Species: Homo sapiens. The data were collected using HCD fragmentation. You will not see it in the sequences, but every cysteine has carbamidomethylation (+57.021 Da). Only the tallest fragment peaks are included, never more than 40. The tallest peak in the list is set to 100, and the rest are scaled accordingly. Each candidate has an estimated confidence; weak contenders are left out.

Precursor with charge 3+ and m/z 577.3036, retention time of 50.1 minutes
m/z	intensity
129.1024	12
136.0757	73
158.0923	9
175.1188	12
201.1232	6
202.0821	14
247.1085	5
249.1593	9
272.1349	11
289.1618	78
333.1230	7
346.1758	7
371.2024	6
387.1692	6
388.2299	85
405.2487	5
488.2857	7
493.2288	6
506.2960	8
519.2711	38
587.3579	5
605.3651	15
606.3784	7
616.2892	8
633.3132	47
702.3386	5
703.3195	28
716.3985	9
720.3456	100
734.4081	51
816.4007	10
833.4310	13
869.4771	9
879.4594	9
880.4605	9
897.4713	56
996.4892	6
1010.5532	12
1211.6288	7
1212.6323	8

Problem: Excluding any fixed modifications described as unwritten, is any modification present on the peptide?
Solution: No, nothing to report.

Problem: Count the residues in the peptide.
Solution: 15 amino acid residues.

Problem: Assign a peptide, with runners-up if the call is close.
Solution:
* KLYTVEYLSNMVGGR (almost certain)

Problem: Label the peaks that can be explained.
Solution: Imm-Y (136.0757), y1-NH3 (158.0923), y1 (175.1188), TV internal (201.1232), SN internal (202.0821), y3-NH3 (272.1349), y3 (289.1618), SNM internal (333.1230), y4-NH3 (371.2024), y4 (388.2299), b3 (405.2487), b4-H2O (488.2857), YTVE internal (493.2288), b4 (506.2960), y5 (519.2711), b5-H2O (587.3579), b5 (605.3651), y6-NH3 (616.2892), y6 (633.3132), y7-H2O (702.3386), y7-NH3 (703.3195), b6-H2O (716.3985), y7 (720.3456), b6 (734.4081), y8-NH3 (816.4007), y8 (833.4310), a7 (869.4771), b7-H2O (879.4594), b7-H2O+i (880.4605), b7 (897.4713), y9 (996.4892), b8 (1010.5532), b10 (1211.6288), b10+i (1212.6323)

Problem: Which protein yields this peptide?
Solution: Bleomycin hydrolase (BLMH, Q13867), residues 282 to 296.

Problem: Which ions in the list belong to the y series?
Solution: y1, y3, y4, y5, y6, y7, y8 and y9.

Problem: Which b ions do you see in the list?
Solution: b3, b4, b5, b6, b7, b8 and b10.

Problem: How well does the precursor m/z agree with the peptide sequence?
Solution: The error is +1.2 ppm, given a calculated m/z of 577.3029.